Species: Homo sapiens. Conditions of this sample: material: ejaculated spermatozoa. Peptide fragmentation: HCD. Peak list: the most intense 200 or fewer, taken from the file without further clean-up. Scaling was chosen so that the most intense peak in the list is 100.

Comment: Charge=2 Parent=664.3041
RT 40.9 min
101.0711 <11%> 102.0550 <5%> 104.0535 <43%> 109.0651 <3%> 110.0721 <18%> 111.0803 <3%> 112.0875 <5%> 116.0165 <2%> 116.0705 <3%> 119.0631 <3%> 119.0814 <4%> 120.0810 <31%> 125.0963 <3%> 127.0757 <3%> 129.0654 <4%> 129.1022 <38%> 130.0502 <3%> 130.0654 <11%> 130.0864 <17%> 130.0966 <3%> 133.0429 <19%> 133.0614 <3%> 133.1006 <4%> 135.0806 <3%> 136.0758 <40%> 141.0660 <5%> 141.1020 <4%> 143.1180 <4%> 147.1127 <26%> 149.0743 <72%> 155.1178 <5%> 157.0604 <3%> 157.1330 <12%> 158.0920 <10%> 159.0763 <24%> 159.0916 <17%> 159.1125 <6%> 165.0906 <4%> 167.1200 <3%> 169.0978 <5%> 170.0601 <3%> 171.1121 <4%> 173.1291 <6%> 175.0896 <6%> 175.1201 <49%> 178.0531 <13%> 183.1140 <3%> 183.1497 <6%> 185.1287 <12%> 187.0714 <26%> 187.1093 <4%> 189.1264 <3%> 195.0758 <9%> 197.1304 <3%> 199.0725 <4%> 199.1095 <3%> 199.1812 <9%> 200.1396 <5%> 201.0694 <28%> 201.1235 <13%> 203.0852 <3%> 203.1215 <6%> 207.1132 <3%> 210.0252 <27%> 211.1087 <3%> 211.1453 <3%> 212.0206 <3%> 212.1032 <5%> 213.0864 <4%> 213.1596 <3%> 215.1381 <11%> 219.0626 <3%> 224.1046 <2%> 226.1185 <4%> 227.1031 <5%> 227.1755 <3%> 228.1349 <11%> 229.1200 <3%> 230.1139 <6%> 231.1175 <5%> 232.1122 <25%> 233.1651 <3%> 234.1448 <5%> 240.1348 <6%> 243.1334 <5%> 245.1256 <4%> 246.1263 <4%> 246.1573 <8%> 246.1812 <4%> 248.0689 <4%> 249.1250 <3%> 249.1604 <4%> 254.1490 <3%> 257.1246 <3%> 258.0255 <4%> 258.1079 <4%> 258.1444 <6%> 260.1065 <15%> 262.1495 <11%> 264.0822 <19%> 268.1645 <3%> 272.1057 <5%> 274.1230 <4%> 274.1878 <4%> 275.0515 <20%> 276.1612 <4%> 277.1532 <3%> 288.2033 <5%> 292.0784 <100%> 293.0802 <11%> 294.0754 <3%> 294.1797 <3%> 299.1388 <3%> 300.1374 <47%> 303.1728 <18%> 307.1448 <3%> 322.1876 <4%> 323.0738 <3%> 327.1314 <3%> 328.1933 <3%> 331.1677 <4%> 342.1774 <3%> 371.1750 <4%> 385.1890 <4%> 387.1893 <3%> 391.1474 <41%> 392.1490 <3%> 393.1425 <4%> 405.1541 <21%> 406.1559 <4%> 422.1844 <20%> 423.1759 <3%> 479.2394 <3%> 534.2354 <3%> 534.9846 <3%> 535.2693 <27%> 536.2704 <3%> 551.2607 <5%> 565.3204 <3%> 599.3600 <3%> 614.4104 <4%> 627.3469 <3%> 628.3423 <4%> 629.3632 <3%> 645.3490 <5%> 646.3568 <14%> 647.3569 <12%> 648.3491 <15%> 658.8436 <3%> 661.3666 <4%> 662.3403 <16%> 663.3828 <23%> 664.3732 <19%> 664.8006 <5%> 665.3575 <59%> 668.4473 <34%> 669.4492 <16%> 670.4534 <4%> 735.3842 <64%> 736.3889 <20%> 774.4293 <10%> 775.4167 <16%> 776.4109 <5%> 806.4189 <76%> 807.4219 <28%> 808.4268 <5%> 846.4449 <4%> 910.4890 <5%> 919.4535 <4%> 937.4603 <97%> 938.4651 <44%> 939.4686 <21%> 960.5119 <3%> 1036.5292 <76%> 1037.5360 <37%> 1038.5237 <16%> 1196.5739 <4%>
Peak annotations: 104.0535 imm M; 112.0875 imm R-NH3; 133.0429 imm C(cam); 141.0660 int. AS-H2O; 158.0920 y1-NH3+; 159.0763 int. AS; 173.1291 int. SL-CO; 175.0896 int. MA-CO; 175.1201 y1+; 183.1140 int. SL-H2O; 199.1812 int. LI-CO; 201.1235 int. SL; 203.0852 int. MA; 203.1215 int. VM-CO; 227.1755 int. LI; 231.1175 int. VM; 232.1122 int. C[Carbamidomethyl]V-CO; 245.1256 y2-NH3+; 246.1263 int. IC[Carbamidomethyl]-CO; 248.0689 int. C[Carbamidomethyl]S; 260.1065 int. C[Carbamidomethyl]V; 262.1495 y2+; 264.0822 a2+; 274.1230 int. IC[Carbamidomethyl]; 292.0784 b2+; 293.0802 b2+ 13C; 391.1474 b3+; 392.1490 b3+ 13C; 405.1541 y3-NH3+; 406.1559 y3-NH3+ 13C; 422.1844 y3+; 535.2693 y4+; 536.2704 y4+ 13C; 648.3491 y5+; 735.3842 y6+; 736.3889 y6+ 13C; 806.4189 y7+; 807.4219 y7+ 13C; 808.4268 y7+ 13C2; 919.4535 y8-H2O+; 937.4603 y8+; 938.4651 y8+ 13C; 939.4686 y8+ 13C2; 1036.5292 y9+; 1037.5360 y9+ 13C; 1196.5739 y10+
Proposed peptide: MC[Carbamidomethyl]VMASLIC[Carbamidomethyl]SR [0.99]
Chemical formula: C52H94N16O16S4
Monoisotopic mass: 1326.5917 Da
Intensity explained: 48%
Cleavages seen: 10 of 10
Neutral mass: 1326.594 Da